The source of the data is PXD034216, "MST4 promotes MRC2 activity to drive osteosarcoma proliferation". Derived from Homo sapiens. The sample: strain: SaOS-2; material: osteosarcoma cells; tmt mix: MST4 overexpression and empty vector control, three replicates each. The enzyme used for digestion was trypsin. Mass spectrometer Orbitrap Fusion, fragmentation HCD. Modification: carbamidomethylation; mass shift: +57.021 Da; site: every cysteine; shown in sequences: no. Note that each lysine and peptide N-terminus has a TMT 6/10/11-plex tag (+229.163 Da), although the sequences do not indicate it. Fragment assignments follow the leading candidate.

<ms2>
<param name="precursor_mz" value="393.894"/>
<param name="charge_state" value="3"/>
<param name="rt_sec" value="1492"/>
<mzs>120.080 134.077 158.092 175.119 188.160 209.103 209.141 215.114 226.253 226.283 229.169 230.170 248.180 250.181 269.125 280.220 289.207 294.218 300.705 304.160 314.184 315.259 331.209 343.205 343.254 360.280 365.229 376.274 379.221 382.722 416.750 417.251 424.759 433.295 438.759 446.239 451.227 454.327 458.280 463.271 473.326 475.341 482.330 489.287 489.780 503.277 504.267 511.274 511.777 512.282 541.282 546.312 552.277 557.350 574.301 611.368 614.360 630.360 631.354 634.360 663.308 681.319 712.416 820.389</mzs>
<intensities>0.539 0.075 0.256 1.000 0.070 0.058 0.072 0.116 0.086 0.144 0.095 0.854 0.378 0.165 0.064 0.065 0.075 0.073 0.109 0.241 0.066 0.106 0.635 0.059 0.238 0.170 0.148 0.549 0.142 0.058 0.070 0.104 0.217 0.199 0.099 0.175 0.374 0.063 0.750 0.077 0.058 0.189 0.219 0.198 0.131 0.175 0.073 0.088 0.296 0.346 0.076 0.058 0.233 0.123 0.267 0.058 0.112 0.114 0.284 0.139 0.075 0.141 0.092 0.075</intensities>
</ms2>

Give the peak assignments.
175.119 y1 +R, 304.160 y2 +E, 451.227 y3 +F, 552.277 y4 +T, 681.319 y5 +E, 343.254 b1 +L, 250.181 b2++ +R, 365.229 b4++ +ET, 438.759 b5++ +F, 503.277 b6++ +E, 158.092 y1-NH3, 663.308 y5-H2O, 820.389 y6-NH3, 482.330 b2-NH3, 611.368 b3-NH3, 712.416 b4-NH3, 315.259 a1, 120.080 imm. F, 230.170 cleaved tag

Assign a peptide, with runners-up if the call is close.
- LRETFER (0.99)

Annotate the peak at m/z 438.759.
It is b5++ at m/z 438.759: the first 5 residues (LRETF), charge 2+.